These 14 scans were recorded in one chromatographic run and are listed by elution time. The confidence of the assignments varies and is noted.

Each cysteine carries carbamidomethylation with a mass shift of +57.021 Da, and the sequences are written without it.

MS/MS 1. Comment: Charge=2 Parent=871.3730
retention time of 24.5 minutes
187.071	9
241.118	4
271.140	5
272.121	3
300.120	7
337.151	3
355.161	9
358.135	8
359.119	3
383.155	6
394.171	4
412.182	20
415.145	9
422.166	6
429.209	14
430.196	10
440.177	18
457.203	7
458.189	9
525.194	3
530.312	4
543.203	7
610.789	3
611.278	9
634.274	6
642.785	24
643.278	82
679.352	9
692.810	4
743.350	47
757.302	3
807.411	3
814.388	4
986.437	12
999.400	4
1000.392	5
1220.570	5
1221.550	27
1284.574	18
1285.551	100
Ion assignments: y7+ (743.350), y8+ (814.388), y10+ (986.437), y13+ (1285.551), y13++ (643.278), y14++ (692.810), b2+ (187.071), b4+ (358.135), b5+ (457.203), b11+ (999.400), y2-NH3+ (271.140), y13-H2O++ (634.274), b5-NH3+ (440.177), a5+ (429.209), internal P[Oxidation]GE (300.120), internal GEDG (359.119), internal P[Oxidation]GED (415.145), internal P[Oxidation]GEDGA (543.203)
Call: GENGVP[Oxidation]GEDGAP[Oxidation]GPMGP[Oxidation]R (long shot, 20%); else GENGVP[Oxidation]GEDGAP[Oxidation]GPM[Oxidation]GPR (long shot, 10%)
These differ only in where the modification sits.
Precursor neutral mass: 1740.731 Da

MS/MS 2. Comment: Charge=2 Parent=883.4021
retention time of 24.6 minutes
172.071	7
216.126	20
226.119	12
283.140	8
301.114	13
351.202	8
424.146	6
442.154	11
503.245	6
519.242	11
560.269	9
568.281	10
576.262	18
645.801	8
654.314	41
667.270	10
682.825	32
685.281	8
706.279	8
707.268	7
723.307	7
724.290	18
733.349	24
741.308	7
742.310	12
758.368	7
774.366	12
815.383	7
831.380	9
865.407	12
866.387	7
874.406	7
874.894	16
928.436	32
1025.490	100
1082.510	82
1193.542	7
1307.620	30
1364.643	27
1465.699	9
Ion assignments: y5+ (503.245), y6+ (560.269), y8+ (758.368), y9+ (815.383), y10+ (928.436), y11+ (1025.490), y12+ (1082.510), y14+ (1307.620), y14++ (654.314), y15+ (1364.643), y15++ (682.825), y16+ (1465.699), y16++ (733.349), b2+ (172.071), b3+ (301.114), b8+ (741.308), y13-NH3+ (1193.542), y14-NH3++ (645.801), b5-NH3+ (442.154), b7-NH3+ (667.270), b8-H2O+ (723.307), b8-NH3+ (724.290), p-NH3++ (874.894), internal PQ (226.119), internal GPQ (283.140)
Call: NGETGPQGPP[Oxidation]GPTGPSGDK (toss-up, 60%); else NGETGPQGPPGPTGP[Oxidation]SGDK (long shot, 5%)
These differ only in where the modification sits.
Precursor neutral mass: 1764.790 Da

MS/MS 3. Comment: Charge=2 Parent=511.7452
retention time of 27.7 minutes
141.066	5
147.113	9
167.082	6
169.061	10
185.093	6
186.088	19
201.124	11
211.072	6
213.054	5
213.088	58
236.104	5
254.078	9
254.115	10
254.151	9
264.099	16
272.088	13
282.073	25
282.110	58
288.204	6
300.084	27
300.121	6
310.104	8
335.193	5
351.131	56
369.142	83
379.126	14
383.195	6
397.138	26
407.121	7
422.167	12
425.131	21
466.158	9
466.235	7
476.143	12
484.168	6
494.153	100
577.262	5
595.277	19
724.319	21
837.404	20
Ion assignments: y1+ (147.113), y3+ (335.193), y4+ (466.235), y5+ (595.277), y6+ (724.319), y7+ (837.404), b2+ (186.088), y5-H2O+ (577.262), b2-NH3+ (169.061)
Call: ANLEEMSTK (near certain, 99%)
Precursor mass error: +0.8 ppm; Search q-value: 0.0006; Protein: LRR binding FLII interacting protein 1 (LRRFIP1, A0A3Q1MHP5); Position in protein: 669-677; Precursor neutral mass: 1021.476 Da; Residues the ladder does not order: A1-N2, S7-T8

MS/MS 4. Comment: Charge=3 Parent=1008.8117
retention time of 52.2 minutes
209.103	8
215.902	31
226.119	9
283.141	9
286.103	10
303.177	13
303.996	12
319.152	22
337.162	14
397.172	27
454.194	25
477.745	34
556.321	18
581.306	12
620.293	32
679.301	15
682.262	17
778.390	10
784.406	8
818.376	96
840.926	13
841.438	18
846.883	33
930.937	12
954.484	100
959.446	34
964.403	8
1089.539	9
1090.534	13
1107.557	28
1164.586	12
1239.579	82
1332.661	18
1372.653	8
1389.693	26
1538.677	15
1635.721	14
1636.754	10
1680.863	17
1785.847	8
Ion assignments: y3+ (303.177), y6+ (556.321), y8+ (784.406), y9+ (841.438), y10+ (954.484), y10++ (477.745), y13+ (1239.579), y13++ (620.293), y16+ (1538.677), y17+ (1635.721), y17++ (818.376), y18++ (846.883), y20++ (930.937), y21++ (959.446), b3+ (283.141), b6+ (581.306), b12+ (1107.557), b13+ (1164.586), b15+ (1332.661), b16+ (1389.693), b20+ (1785.847), b12-H2O+ (1089.539), b12-NH3+ (1090.534), b16-NH3+ (1372.653), internal PQ (226.119), internal P[Oxidation]GD (286.103), internal PP[Oxidation]GE (397.172)
Call: GPQGLQGQQGGVGPAGPP[Oxidation]GEP[Oxidation]GDP[Oxidation]GPMGPVGAR (long shot, 35%)
Precursor neutral mass: 3023.413 Da

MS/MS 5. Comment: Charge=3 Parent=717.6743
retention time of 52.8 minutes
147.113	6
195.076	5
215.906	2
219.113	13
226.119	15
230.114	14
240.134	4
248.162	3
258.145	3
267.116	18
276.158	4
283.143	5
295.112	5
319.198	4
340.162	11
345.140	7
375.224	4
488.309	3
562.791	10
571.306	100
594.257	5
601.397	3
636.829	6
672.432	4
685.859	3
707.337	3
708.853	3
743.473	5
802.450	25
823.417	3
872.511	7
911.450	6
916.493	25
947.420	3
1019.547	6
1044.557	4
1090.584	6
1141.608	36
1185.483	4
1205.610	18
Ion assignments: y1+ (147.113), y5+ (594.257), y6+ (707.337), b3+ (258.145), b3-H2O+ (240.134)
Call: ASVPTIQDQASAM[Oxidation]QLSQ[Deamidated]CAK (toss-up, 45%); else ASVP[Oxidation]TIQDQASAMQLSQ[Deamidated]CAK (long shot, 5%)
These differ only in where the modification sits.
Precursor neutral mass: 2150.001 Da

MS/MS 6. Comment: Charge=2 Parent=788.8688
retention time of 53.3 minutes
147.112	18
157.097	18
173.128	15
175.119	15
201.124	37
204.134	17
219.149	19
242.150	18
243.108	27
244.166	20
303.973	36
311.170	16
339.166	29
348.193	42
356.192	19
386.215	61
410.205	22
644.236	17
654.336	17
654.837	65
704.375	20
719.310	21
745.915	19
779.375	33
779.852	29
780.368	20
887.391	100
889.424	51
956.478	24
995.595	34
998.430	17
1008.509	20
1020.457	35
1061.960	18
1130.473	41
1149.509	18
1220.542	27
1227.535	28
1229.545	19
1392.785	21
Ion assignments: y1+ (175.119), y3+ (386.215), y6+ (719.310), y8+ (889.424), y9+ (1020.457), y10+ (1149.509), y11+ (1220.542), b2+ (243.108), b3+ (356.192), b3-NH3+ (339.166), b4-NH3+ (410.205), p-NH3++ (779.852), internal GLA (242.150)
Call: QNLAEMGLAM[Oxidation]DPNR as its M+1 isotope (near certain, 99%)
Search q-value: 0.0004; Protein: Nucleolar protein 16 (NOP16, Q5E996); Position in protein: 51-64; Precursor neutral mass: 1575.723 Da (M+1 peak); Residues the ladder does not order: Q1-N2, G7-L8, A9-D11, P12-N13

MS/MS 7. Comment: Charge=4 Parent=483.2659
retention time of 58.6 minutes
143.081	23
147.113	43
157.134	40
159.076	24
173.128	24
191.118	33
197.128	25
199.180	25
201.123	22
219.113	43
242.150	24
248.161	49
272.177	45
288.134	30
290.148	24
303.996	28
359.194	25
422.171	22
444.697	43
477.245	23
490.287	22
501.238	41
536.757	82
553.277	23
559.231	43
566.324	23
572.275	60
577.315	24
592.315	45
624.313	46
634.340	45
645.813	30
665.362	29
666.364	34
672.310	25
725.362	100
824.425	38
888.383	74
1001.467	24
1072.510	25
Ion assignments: y1+ (147.113), y2+ (248.161), y4+ (490.287), y5+ (577.315), y6+ (634.340), b4+ (477.245), b10++ (592.315), y3-H2O+ (359.194)
Call: PIHEILQHTNLGSLETK (very likely, 90%)
Precursor mass error: +1.3 ppm; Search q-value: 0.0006; Protein: Complement component 8, alpha polypeptide (C8A, Q2KIH5); Position in protein: 468-484; Precursor neutral mass: 1929.034 Da; Residues the ladder does not order: P1-E4, I5-N10, L14-E15

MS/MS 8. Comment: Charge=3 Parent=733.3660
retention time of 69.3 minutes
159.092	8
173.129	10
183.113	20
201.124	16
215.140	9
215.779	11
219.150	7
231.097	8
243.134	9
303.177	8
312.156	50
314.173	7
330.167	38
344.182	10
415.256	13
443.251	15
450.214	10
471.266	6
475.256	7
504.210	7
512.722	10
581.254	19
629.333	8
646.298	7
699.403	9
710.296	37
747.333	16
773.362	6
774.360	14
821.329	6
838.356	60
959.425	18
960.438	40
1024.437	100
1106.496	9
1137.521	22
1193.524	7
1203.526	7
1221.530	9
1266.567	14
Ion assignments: y6+ (747.333), y8+ (960.438), y10+ (1203.526), b2+ (243.134), b3+ (314.173), a2+ (215.140)
Call: LEALSQVGPVNENVMEENPK as its M+1 isotope (likely, 65%)
Precursor neutral mass: 2197.076 Da (M+1 peak)

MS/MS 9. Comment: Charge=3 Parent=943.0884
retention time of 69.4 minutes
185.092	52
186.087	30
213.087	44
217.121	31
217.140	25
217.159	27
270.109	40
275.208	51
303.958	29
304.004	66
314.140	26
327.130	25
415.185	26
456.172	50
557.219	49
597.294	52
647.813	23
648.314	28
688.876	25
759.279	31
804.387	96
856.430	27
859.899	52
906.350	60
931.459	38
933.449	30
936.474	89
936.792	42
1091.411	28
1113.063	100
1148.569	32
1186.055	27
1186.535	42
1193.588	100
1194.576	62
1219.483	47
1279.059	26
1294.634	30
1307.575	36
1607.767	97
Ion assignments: y2+ (275.208), y7+ (933.449), y9+ (1193.588), y9++ (597.294), y10+ (1294.634), y10++ (647.813), y13+ (1607.767), y13++ (804.387), y20++ (1186.055), y22++ (1279.059), y23++ (1307.575), b2+ (213.087), b3+ (270.109), b4+ (327.130), b5+ (456.172), b6+ (557.219), b8+ (759.279), b9+ (906.350), b11+ (1091.411), b12+ (1219.483), y14-NH3++ (859.899), a2+ (185.092), internal GQ (186.087), internal PTDT (415.185), y10++ iso1 (648.314)
Call: DPGGETDSFGQQPTDTPYEWDLDKK as its M+1 isotope (very likely, 95%)
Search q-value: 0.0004; Protein: 17S U2 SnRNP complex component HTATSF1 (HTATSF1, A0A3Q1ML81); Position in protein: 33-57; Precursor neutral mass: 2826.243 Da (M+1 peak); Residues the ladder does not order: D1-P2, D7-S8, G10-Q11, P13-D15, P17-Y18, E19-D23

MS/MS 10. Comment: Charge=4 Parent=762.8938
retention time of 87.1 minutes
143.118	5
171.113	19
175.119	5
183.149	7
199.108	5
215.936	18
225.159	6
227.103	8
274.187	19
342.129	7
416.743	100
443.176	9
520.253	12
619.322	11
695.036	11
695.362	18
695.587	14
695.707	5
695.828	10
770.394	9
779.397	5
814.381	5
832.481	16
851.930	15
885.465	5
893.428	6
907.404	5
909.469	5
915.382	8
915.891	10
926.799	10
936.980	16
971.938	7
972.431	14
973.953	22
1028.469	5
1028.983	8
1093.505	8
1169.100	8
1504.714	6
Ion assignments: y1+ (175.119), y2+ (274.187), y8+ (832.481), y8++ (416.743), y17++ (885.465), y20+++ (695.036), y23+++ (779.397), y27+++ (926.799), b2+ (171.113), a2+ (143.118), internal TP (199.108), internal PE (227.103), internal PED (342.129), internal PEDT (443.176)
Call: VAVPEDTPVGAELLHVEASDADPGPHGLVR as its M+1 isotope (very likely, 90%)
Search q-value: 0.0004; Protein: Protocadherin-16 (DCHS1, A0AAA9S2A5); Position in protein: 2686-2715; Precursor neutral mass: 3047.546 Da (M+1 peak); Residues the ladder does not order: V1-A2, P4-T7, P8-G10, A11-L13, L14-D22, P23-L28

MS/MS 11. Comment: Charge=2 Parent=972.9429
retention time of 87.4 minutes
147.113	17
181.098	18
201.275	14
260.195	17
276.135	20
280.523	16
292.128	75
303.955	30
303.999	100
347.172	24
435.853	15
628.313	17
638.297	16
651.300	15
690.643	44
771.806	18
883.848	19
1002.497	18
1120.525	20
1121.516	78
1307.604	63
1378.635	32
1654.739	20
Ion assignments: y1+ (147.113), y2+ (260.195), y10+ (1121.516), y11+ (1307.604), y12+ (1378.635), b2+ (292.128), b5+ (638.297), internal QF (276.135), internal FQA (347.172)
Call: YQFQAWGECDLN[Deamidated]TALK (likely, 75%)
Precursor neutral mass: 1943.871 Da

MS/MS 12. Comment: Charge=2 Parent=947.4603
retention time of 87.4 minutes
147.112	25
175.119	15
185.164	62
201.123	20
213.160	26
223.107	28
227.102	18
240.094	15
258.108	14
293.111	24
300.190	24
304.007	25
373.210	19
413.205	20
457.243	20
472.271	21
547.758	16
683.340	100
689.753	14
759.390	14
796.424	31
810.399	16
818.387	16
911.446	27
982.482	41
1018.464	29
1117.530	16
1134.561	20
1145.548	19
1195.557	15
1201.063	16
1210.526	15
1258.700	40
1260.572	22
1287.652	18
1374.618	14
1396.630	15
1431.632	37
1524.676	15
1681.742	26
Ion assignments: y1+ (147.112), y3+ (457.243), y5+ (683.340), y6+ (796.424), y7+ (911.446), y8+ (982.482), y9+ (1145.548), y10+ (1260.572), y11+ (1374.618), y12+ (1431.632), y14+ (1681.742), b2+ (213.160), b3+ (300.190), a2+ (185.164), internal IS (201.123), internal PE (227.102), internal EY (293.111)
Call: VISYGNDYADLPEYFK (very likely, 90%)
Precursor mass error: +12.0 ppm; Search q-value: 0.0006; Protein: Protein FAM118B (FAM118B, Q5E977); Position in protein: 300-315; Precursor neutral mass: 1892.906 Da; Residues the ladder does not order: V1-I2, P12-E13, Y14-F15

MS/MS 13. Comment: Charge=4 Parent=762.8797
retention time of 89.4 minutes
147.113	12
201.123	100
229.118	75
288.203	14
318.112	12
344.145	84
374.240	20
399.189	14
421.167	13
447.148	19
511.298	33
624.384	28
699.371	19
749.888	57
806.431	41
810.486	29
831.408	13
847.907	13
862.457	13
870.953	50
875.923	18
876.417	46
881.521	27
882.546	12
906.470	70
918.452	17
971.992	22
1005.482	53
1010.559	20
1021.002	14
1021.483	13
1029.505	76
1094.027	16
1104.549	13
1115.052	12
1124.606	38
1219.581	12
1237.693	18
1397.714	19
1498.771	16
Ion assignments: nothing assigned
Call: unknown
Precursor neutral mass: 3047.490 Da

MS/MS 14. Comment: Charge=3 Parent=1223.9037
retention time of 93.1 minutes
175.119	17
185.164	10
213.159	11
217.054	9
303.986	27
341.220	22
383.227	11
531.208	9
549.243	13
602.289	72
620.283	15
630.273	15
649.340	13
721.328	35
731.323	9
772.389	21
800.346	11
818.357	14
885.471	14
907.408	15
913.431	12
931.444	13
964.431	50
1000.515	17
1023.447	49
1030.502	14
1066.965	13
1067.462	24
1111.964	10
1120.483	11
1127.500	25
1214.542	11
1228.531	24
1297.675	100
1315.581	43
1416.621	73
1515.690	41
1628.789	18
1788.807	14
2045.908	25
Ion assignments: y1+ (175.119), y5+ (602.289), y7+ (772.389), y8+ (885.471), y9+ (1000.515), y12+ (1297.675), y12++ (649.340)
Call: QTWAGQAGHLEYYSDYADNSIPTVDLGIPNTDR as its M+2 isotope (toss-up, 50%); else QTWAGQAGHLEYYSDYADN[Deamidated]SIPTVDLGIPNTDR as its M+1 isotope (long shot, 5%)
Either deamidation, or the instrument picked a heavier isotope.
Precursor neutral mass: 3668.689 Da (M+2 peak)

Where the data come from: Species of origin: Bos taurus. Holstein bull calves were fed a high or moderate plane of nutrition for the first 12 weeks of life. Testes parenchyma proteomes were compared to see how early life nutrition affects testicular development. The peptides come from proteins digested with trypsin. Precursors were fragmented using HCD; instrument: Q Exactive.